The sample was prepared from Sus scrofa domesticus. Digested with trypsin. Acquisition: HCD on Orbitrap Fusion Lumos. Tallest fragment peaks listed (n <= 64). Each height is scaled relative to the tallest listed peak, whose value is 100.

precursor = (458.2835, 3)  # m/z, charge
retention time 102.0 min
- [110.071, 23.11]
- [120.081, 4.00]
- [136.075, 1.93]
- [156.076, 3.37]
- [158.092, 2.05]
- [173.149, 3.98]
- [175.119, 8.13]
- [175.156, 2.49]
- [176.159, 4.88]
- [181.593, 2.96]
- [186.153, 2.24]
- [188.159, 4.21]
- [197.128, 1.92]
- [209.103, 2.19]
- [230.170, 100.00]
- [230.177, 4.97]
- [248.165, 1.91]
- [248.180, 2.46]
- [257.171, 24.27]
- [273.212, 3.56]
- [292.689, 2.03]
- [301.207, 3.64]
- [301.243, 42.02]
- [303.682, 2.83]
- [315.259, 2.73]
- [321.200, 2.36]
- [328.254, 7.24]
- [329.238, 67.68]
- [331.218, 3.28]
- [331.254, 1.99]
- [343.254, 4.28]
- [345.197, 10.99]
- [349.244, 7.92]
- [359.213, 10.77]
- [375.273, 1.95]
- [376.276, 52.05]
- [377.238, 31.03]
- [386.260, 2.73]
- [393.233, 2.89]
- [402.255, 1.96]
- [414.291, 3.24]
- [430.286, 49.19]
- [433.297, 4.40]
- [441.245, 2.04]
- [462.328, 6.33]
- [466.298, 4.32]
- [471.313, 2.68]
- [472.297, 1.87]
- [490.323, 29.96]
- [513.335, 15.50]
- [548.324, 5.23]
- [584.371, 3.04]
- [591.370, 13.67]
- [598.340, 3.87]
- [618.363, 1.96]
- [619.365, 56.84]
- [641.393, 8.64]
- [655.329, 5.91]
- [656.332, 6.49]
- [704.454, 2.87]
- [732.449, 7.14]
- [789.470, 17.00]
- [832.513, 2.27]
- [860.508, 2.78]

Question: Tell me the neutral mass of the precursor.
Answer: 1371.829 Da, calculated as (m/z − 1.00728) × 3.

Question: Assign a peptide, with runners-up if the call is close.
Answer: [TMT6plex]-FLEIGAHK[TMT6plex] (firm)

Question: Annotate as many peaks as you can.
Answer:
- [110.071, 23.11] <Imm-H>
- [120.081, 4.00] <Imm-F>
- [136.075, 1.93] <none>
- [156.076, 3.37] <none>
- [158.092, 2.05] <none>
- [173.149, 3.98] <none>
- [175.119, 8.13] <none>
- [175.156, 2.49] <none>
- [176.159, 4.88] <none>
- [181.593, 2.96] <none>
- [186.153, 2.24] <none>
- [188.159, 4.21] <none>
- [197.128, 1.92] <none>
- [209.103, 2.19] <internal AH>
- [230.170, 100.00] <tag ion>
- [230.177, 4.97] <none>
- [248.165, 1.91] <none>
- [248.180, 2.46] <none>
- [257.171, 24.27] <y2²⁺>
- [273.212, 3.56] <none>
- [292.689, 2.03] <y3²⁺>
- [301.207, 3.64] <none>
- [301.243, 42.02] <none>
- [303.682, 2.83] <none>
- [315.259, 2.73] <none>
- [321.200, 2.36] <y4²⁺>
- [328.254, 7.24] <none>
- [329.238, 67.68] <none>
- [331.218, 3.28] <none>
- [331.254, 1.99] <none>
- [343.254, 4.28] <none>
- [345.197, 10.99] <none>
- [349.244, 7.92] <a1>
- [359.213, 10.77] <none>
- [375.273, 1.95] <none>
- [376.276, 52.05] <y1>
- [377.238, 31.03] <b1>
- [386.260, 2.73] <none>
- [393.233, 2.89] <none>
- [402.255, 1.96] <none>
- [414.291, 3.24] <none>
- [430.286, 49.19] <none>
- [433.297, 4.40] <none>
- [441.245, 2.04] <none>
- [462.328, 6.33] <a2>
- [466.298, 4.32] <none>
- [471.313, 2.68] <none>
- [472.297, 1.87] <none>
- [490.323, 29.96] <b2>
- [513.335, 15.50] <y2>
- [548.324, 5.23] <none>
- [584.371, 3.04] <y3>
- [591.370, 13.67] <a3>
- [598.340, 3.87] <none>
- [618.363, 1.96] <none>
- [619.365, 56.84] <b3>
- [641.393, 8.64] <y4>
- [655.329, 5.91] <none>
- [656.332, 6.49] <none>
- [704.454, 2.87] <a4>
- [732.449, 7.14] <b4>
- [789.470, 17.00] <b5>
- [832.513, 2.27] <a6>
- [860.508, 2.78] <b6>